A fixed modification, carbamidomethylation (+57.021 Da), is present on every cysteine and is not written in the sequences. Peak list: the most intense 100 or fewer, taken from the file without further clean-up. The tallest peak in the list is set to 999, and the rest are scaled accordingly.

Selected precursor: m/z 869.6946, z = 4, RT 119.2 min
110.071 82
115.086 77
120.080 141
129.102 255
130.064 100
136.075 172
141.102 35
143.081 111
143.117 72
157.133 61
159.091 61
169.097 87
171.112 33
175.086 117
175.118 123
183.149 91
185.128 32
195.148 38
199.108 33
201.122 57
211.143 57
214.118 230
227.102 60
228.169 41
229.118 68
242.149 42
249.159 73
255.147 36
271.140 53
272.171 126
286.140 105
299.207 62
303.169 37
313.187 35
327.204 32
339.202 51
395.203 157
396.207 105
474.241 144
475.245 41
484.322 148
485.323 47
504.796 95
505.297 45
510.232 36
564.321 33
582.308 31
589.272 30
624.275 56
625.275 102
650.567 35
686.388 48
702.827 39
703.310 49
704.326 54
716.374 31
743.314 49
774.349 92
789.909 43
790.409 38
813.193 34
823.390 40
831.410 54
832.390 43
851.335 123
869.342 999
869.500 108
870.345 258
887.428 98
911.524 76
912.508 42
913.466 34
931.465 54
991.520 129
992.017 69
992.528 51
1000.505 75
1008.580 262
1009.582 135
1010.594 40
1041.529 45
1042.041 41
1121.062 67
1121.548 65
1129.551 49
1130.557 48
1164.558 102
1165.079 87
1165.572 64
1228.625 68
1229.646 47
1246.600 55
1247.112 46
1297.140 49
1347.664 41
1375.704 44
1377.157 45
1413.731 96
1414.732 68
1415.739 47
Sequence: AAAIGIDLGTTYSCVGVFQHGKVEIIANDQGNR as its M+1 isotope
Probability correct: 85%
Other contenders: n/a
Modified residues: only the fixed ones
Molecular formula: C150H240N44O49S
Monoisotopic mass: 3473.7362 Da
Intensity explained: 33%
Cleavages seen: 17 of 32
From protein: Heat shock 70 kDa protein 1A (HSPA1A, P0DMV8)
Order taken from the database: G5-Y12, C14-V15, G16-V17, F18-H20, G21-K22, Q30-N32
Fragment annotation:
110.071 → imm H
115.086 → a2
120.080 → imm F
136.075 → imm Y
143.081 → b2
175.118 → y1
214.118 → b3
242.149 → int(AIG)
286.140 → int(GID)
299.207 → a4
313.187 → int(AAIG)
327.204 → b4
474.241 → y4
475.245 → y4 isotope
589.272 → y5
703.310 → y6
774.349 → y7
831.410 → y15-NH3 2+
887.428 → y8
913.466 → y16 2+
991.520 → y18 2+
992.017 → y18 2+ isotope
1000.505 → y9
1121.062 → y20 2+
1129.551 → y10
1130.557 → y10 isotope
1164.558 → y21 2+
1165.079 → b23-NH3 2+
1165.572 → b23-NH3 2+ isotope
1228.625 → y11
1413.731 → y13
1414.732 → y13 isotope
1415.739 → y13 2nd isotope

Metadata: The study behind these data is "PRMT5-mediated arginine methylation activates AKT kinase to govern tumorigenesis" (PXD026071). Species of origin: Homo sapiens. Sample details: strain: HEK293T; material: cells; genotype: HA-AKT1 overexpression; time: 48 h post transfection; extract: HA immunoprecipitation, AKT1 gel band. Digestion was done with trypsin. These are HCD spectra acquired on Orbitrap Fusion Lumos.